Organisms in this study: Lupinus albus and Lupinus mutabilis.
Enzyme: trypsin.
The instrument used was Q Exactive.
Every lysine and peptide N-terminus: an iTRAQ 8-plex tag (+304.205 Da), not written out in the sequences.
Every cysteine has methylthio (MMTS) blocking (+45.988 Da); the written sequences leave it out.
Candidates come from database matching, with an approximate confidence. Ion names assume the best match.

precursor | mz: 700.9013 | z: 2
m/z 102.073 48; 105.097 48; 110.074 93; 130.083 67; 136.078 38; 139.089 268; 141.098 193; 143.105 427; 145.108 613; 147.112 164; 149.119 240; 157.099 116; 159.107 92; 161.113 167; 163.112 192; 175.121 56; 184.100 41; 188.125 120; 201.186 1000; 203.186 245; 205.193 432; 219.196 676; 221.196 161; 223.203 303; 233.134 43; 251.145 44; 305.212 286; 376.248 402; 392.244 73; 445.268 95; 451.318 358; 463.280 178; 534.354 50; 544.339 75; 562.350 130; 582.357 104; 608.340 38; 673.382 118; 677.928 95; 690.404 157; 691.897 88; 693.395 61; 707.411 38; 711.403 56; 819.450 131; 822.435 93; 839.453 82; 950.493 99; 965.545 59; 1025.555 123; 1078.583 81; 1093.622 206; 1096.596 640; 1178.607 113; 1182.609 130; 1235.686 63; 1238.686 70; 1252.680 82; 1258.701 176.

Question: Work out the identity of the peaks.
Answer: y1 +K 451.318 | y2 +M 582.357 | y3 +E 711.403 | y4 +Q 839.453 | y6 +SV 1025.555 | b1 +A 376.248 | b2 +S 463.280 | b3 +V 562.350 | b4 +Q 690.404 | b5 +E 819.450 | b6 +M 950.493 | y3-18 693.395 | y4-17 822.435 | b2-18 445.268 | b3-18 544.339 | b4-17 673.382 | a3 534.354 | precursor-18(2+) 691.897 | cleaved tag 305.212

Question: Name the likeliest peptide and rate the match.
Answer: ASVQEMK
Reliability: 0.99